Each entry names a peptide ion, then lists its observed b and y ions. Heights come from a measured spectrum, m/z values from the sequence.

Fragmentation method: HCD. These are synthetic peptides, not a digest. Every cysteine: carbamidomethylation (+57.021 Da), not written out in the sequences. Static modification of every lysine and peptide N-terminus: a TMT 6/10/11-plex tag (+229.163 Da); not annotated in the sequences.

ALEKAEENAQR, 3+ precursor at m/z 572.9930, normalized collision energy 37
> (175.119 100) = y1
> (301.207 6) = b1
> (374.215 1) = y3
> (414.291 3) = b2
> (450.800 6) = b4²⁺
> (486.318 7) = b5²⁺
> (488.258 7) = y4
> (543.334 3) = b3
> (550.839 13) = b6²⁺
> (587.823 5) = y8²⁺
> (615.361 14) = b7²⁺
> (617.300 6) = y5
> (652.344 3) = y9²⁺
> (672.382 22) = b8²⁺
> (707.901 12) = b9²⁺
> (708.886 8) = y10²⁺
> (771.930 14) = b10²⁺
> (817.380 4) = y7

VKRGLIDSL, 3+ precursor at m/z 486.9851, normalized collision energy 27
> (132.102 43) = y1
> (219.134 57) = y2
> (421.802 14) = b3²⁺
> (563.397 29) = b6²⁺
> (620.911 100) = b7²⁺
> (664.427 71) = b8²⁺

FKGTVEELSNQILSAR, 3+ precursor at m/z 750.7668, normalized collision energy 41
> (175.119 49) = y1
> (246.156 9) = y2
> (333.188 18) = y3
> (367.752 8) = b2²⁺
> (377.239 17) = b1
> (396.263 11) = b3²⁺
> (446.272 26) = y4
> (446.786 46) = b4²⁺
> (496.321 29) = b5²⁺
> (559.356 18) = y5
> (560.842 65) = b6²⁺
> (625.363 100) = b7²⁺
> (681.905 34) = b8²⁺
> (687.415 12) = y6
> (725.421 23) = b9²⁺
> (734.497 4) = b2
> (782.443 19) = b10²⁺
> (801.458 16) = y7
> (846.472 14) = b11²⁺
> (888.490 34) = y8
> (892.566 5) = b4
> (903.014 1) = b12²⁺
> (937.531 7) = y15²⁺
> (991.634 3) = b5
> (1001.574 19) = y9
> (1003.072 1) = b14²⁺
> (1038.591 6) = b15²⁺
> (1120.677 5) = b6
> (1130.616 13) = y10
> (1249.719 6) = b7
> (1259.659 12) = y11
> (1358.727 5) = y12
> (1362.803 2) = b8
> (1459.775 2) = y13
> (1516.797 7) = y14
> (1563.878 1) = b10

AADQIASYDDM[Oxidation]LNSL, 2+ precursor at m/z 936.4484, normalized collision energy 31
> (132.102 2) = y1
> (219.134 8) = y2
> (301.207 7) = b1
> (333.177 5) = y3
> (372.244 9) = b2
> (446.261 3) = y4
> (487.271 37) = b3
> (593.296 2) = y5
> (615.330 47) = b4
> (728.414 72) = b5
> (799.451 100) = b6
> (886.483 47) = b7
> (1049.547 14) = b8
> (1164.573 22) = b9
> (1279.600 28) = b10
> (1426.636 16) = b11
> (1539.720 6) = b12

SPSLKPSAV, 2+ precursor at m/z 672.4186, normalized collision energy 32
> (276.155 1) = y3
> (317.202 100) = b1
> (373.208 17) = y4
> (486.318 100) = b5²⁺
> (501.287 5) = b3
> (514.321 16) = y8²⁺
> (534.845 3) = b6²⁺
> (578.361 22) = b7²⁺
> (613.879 40) = b8²⁺
> (614.371 28) = b4
> (730.466 7) = y5
> (843.550 2) = y6
> (930.582 2) = y7
> (971.629 5) = b5
> (1027.635 29) = y8

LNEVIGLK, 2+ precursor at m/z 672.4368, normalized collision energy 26
> (343.254 74) = b1
> (376.276 71) = y1
> (457.297 27) = b2
> (489.360 23) = y2
> (546.381 100) = y3
> (586.340 72) = b3
> (659.465 79) = y4
> (685.408 81) = b4
> (758.534 51) = y5
> (798.492 70) = b5
> (855.514 29) = b6
> (887.576 19) = y6
> (968.598 50) = b7
> (1001.619 81) = y7

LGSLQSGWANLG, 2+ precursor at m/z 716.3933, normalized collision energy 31
> (189.123 14) = y2
> (303.166 5) = y3
> (343.254 11) = b1
> (374.203 6) = y4
> (487.308 6) = b3
> (600.392 15) = b4
> (728.450 49) = b5
> (815.482 22) = b6
> (872.504 100) = b7
> (1058.583 31) = b8
> (1129.620 36) = b9
> (1243.663 22) = b10

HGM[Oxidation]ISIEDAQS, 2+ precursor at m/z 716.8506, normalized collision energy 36
> (106.050 6) = y1
> (234.108 30) = y2
> (305.146 4) = y3
> (367.229 32) = b1
> (386.205 100) = b5²⁺
> (424.251 14) = b2
> (442.747 14) = b6²⁺
> (507.268 40) = b7²⁺
> (564.781 98) = b8²⁺
> (571.286 52) = b3
> (600.300 10) = b9²⁺
> (684.370 52) = b4
> (771.402 64) = b5
> (884.486 32) = b6
> (1013.529 20) = b7
> (1128.556 34) = b8
> (1199.593 20) = b9

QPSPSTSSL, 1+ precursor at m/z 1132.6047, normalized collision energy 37
> (219.134 4) = y2
> (306.166 2) = y3
> (358.229 100) = b1
> (407.214 2) = y4
> (455.282 10) = b2
> (494.246 1) = y5
> (542.314 24) = b3
> (591.298 22) = y6
> (678.330 3) = y7
> (726.398 4) = b5
> (775.383 7) = y8
> (827.446 3) = b6
> (914.478 2) = b7
> (1001.510 1) = b8